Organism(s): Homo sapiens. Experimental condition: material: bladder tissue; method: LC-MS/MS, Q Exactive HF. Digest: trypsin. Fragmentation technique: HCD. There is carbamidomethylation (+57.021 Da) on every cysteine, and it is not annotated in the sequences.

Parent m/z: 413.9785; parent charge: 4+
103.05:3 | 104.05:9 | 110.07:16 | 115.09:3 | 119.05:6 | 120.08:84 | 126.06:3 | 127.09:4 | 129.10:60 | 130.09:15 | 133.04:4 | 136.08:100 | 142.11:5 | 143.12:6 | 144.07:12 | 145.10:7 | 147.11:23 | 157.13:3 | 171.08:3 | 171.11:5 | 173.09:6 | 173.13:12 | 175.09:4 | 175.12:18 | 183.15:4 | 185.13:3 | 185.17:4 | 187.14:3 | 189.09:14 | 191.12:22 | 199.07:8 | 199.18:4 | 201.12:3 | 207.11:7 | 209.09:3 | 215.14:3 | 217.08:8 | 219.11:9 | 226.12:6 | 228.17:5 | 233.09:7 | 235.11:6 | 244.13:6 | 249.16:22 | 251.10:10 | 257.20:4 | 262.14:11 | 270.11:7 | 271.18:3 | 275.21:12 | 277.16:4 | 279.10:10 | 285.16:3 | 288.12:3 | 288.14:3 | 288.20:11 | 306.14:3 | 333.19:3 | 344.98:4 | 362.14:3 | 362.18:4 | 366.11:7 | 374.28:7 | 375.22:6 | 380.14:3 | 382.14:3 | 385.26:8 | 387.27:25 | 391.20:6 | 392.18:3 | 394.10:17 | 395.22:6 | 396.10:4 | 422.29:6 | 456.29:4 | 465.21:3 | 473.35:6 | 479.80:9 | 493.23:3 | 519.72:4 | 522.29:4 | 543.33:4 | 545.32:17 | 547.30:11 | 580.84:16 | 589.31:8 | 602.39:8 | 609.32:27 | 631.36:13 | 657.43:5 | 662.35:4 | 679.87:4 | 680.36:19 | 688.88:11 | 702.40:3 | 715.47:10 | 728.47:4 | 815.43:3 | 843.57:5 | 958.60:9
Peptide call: LYDTAMDKLEVVKK
Confidence: 99%
Modified residues: none
Error: -0.4 ppm
Cleavages seen: 12 of 13
Protein: Disks large homolog 5 (DLG5, Q8TDM6)
Residues: 302-315
Organism: Homo sapiens
Measured neutral mass: 1651.885 Da
Identified fragments: 104.05 (M immonium); 129.10 (y1-H2O); 130.09 (y1-NH3); 136.08 (Y immonium); 147.11 (y1); 249.16 (a2); 257.20 (y2-H2O); 270.11 (internal DTA-H2O); 275.21 (y2); 277.16 (b2); 288.12 (internal DTA); 362.14 (internal YDT-H2O); 374.28 (y3); 380.14 (internal YDT); 392.18 (b3); 422.29 (y7++); 473.35 (y4); 479.80 (y8++); 493.23 (b4); 545.32 (y9++); 580.84 (y10++); 602.39 (y5); 631.36 (y11++); 679.87 (y12-H2O++); 680.36 (y12-NH3++); 688.88 (y12++); 715.47 (y6); 843.57 (y7); 958.60 (y8)